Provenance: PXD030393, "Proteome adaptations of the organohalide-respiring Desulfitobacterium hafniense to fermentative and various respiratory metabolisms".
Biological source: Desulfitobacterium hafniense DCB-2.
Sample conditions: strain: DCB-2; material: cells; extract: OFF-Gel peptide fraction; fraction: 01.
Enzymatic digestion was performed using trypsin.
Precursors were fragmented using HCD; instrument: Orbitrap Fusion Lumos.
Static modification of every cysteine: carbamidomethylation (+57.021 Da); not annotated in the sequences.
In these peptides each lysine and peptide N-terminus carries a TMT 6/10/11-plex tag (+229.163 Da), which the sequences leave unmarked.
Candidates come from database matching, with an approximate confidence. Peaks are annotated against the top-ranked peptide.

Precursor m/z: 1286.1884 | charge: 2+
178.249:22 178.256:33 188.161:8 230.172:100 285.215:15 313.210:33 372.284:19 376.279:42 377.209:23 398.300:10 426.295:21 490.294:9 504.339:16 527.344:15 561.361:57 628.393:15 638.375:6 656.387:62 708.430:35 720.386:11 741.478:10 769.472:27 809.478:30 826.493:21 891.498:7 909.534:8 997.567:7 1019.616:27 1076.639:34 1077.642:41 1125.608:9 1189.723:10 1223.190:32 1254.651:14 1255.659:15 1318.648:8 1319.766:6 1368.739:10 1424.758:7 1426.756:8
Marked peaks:
ion	m/z
tag ion	230.172
b4-CH4SO	656.387
y3	561.361
y1	376.279
y8 iso1	1077.642
y4	708.430
y8	1076.639
y5	809.478
b5-CH4SO	769.472
y7	1019.616
b1	377.209
b6-CH4SO	826.493
b2-CH4SO	426.295
y2	504.339
b3-CH4SO	527.344
b4	720.386
y9	1189.723
b2	490.294
b10-CH4SO	1318.648
Assignment: M(ox)ITELGM(ox)SEELGPLTFGQK
Estimated probability: 99%
Modified residues: oxidation on M1 and oxidation on M7; Formula: C107[13C]8H189N23[15N]2O36S2; Calculated monoisotopic mass: 2570.3378 Da; Matched intensity: 67%; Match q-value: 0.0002; Source protein: ATP-dependent zinc metalloprotease FtsH (ftsH, B8FZD0); Residues: 506-524; Neutral mass: 2570.362 Da; Residues the ladder does not order: T3-E4, L5-E10, P13-L14